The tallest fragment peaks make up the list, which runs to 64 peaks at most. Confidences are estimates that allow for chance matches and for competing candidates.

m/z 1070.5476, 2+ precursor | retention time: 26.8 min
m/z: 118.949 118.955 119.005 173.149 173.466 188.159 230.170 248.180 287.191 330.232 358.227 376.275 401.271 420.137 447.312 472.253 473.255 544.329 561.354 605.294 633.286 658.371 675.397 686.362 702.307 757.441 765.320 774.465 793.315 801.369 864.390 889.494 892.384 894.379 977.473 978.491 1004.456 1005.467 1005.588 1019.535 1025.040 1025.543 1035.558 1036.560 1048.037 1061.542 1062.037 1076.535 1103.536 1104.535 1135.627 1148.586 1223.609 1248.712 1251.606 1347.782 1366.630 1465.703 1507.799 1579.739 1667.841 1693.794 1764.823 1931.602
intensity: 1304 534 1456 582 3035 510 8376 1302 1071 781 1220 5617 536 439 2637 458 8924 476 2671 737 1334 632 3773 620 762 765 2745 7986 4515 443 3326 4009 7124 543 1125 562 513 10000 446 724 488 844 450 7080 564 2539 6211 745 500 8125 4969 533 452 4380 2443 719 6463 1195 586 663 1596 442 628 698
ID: [+229.1629]-GADC[+57.0215]C[+57.0215]VLVFDVNNAK[+229.1629]
Confidence in the match: very strong
Runners-up: none close
PTMs: a TMT 6/10/11-plex tag on the N-terminus, carbamidomethylation on C4, carbamidomethylation on C5 and a TMT 6/10/11-plex tag on K15
Chemical formula: C86[13C]8H152N22[15N]2O28S2
Calculated mass: 2139.0858 Da
Matched intensity: 88%
Bond coverage: 14 of 14
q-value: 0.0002
From protein: Rab small monomeric GTPase-like protein (CTHT_0065990, G0SGE1)
Organism: Chaetomium thermophilum
Observed mass: 2139.081 Da
Annotated peaks: 230.170 [cleaved tag], 287.191 [b1], 330.232 [a2], 358.227 [b2], 376.275 [y1], 420.137 [int(C[+57.0215]C[+57.0215]V)], 447.312 [y2], 473.255 [b3], 544.329 [y3-NH3], 561.354 [y3], 605.294 [a4], 633.286 [b4], 658.371 [y4-NH3], 675.397 [y4], 757.441 [y5-NH3], 765.320 [a5], 774.465 [y5], 793.315 [b5], 864.390 [a6], 889.494 [y6], 892.384 [b6], 977.473 [a7], 1005.467 [b7], 1019.535 [y7-NH3], 1036.560 [y7], 1061.542 [parent-H2O(2+)], 1062.037 [parent-NH3(2+)], 1076.535 [a8], 1104.535 [b8], 1135.627 [y8], 1223.609 [a9], 1248.712 [y9], 1251.606 [b9], 1347.782 [y10], 1366.630 [b10], 1465.703 [b11], 1507.799 [y11], 1579.739 [b12], 1667.841 [y12], 1693.794 [b13], 1764.823 [b14]

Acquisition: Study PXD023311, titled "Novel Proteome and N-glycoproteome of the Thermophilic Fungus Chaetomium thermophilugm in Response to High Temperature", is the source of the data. The sample was sourced from Thermochaetoides thermophila. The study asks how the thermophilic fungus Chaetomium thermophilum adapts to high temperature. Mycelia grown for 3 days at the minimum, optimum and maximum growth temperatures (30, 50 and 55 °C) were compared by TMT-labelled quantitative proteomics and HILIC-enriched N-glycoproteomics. Conditions of this sample: strain: CGMCC 3.17990; material: mycelium; medium: CCM medium; time: 3 days growth; temperature: 30, 50 and 55 °C mixed in one TMT set; fraction: 3. Protein digestion was performed with trypsin. Tandem mass spectra were obtained on Q Exactive Plus by means of HCD fragmentation.